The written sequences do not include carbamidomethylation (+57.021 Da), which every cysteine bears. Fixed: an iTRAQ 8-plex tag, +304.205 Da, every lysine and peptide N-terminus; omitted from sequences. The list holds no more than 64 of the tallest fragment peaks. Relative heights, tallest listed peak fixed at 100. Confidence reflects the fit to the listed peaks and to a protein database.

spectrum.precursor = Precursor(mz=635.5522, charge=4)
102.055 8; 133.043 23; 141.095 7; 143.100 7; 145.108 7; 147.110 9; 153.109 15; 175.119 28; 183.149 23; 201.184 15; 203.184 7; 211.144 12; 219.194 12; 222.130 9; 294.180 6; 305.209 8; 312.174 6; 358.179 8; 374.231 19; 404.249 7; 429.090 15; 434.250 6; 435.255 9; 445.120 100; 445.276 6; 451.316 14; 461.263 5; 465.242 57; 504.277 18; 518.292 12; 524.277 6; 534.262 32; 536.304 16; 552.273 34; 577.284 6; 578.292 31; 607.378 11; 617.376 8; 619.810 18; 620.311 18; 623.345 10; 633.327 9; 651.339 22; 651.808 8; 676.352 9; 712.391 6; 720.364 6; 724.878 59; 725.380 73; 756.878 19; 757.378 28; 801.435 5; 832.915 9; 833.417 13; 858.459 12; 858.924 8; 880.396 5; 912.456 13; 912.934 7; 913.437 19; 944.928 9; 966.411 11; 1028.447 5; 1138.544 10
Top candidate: CSVCSEPIM[Oxidation]PEPGRDETVR
Posterior probability: 0.90
Close rivals: none close
Modified residues: oxidation on M9
Formula: C96[13C]7H171N30[15N]O37S3
Mass error: -0.9 ppm
Bonds covered: 8 of 18
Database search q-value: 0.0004
Precursor neutral mass: 2538.180 Da
Peaks accounted for:
y1	175.119
y4	504.277
y10(2+)	578.292
y11(2+)	651.808
y13(2+)	756.878
y16(2+)	944.928
b1	465.242
b2	552.273
b3	651.339
y8-NH3	912.456
y10-NH3	1138.544
y11-CH4SO(2+)	619.810
y13-CH4SO(2+)	724.878
y16-CH4SO(2+)	912.934
b2-H2O	534.262
b3-H2O	633.327
b5-H2O	880.396
a2	524.277
a3	623.345
int PIM[Oxidation]	358.179
immonium E	102.055
immonium C(cam)	133.043
whole tag	305.209
y11-CH4SO(2+) M+1	620.311
y13-CH4SO(2+) M+1	725.380
y13(2+) M+1	757.378

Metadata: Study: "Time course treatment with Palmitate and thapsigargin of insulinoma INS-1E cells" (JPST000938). The sample material stems from Rattus rattus. Sample conditions: material: INS-1E insulinoma cells; strain: INS-1E. Peptides were generated by digestion with trypsin. Instrument: LTQ Orbitrap Velos; fragmentation: HCD.